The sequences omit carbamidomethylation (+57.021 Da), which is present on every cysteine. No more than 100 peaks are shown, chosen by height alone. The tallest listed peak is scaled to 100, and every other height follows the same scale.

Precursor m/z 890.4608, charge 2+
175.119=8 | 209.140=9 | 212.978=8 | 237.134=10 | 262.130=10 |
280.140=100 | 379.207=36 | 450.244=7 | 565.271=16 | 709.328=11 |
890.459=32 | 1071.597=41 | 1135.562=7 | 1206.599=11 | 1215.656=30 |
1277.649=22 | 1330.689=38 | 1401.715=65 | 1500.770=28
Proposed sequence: AAHVADGSPLAVLNASMR, 0.90
PTMs: none
Chemical formula: C75H126N24O24S
Theoretical neutral mass: 1778.9098 Da
Mass error: -1.5 ppm
Share of listed intensity explained: 90%
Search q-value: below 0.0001
Protein match: Phenylalanine--tRNA ligase alpha subunit (pheS, A0A4Y4B6A5)
Location: 45-62
Measured neutral mass: 1778.907 Da
Residues the ladder does not order: A1-H3, G7-S8, P9-M17
Fragment assignments: y1 = 175.119, y10 = 1071.597, y12 = 1215.656, y13 = 1330.689, y14 = 1401.715, y15 = 1500.770, b3 = 280.140, b4 = 379.207, b5 = 450.244, b6 = 565.271, b8 = 709.328, b3-H2O = 262.130, precursor^2+ = 890.459, internal HV-CO = 209.140, internal HV = 237.134

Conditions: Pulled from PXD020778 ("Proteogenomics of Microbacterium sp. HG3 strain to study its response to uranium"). The sample was prepared from Microbacterium sp. Protease used: trypsin. The experiment used Q Exactive HF as its mass spectrometer.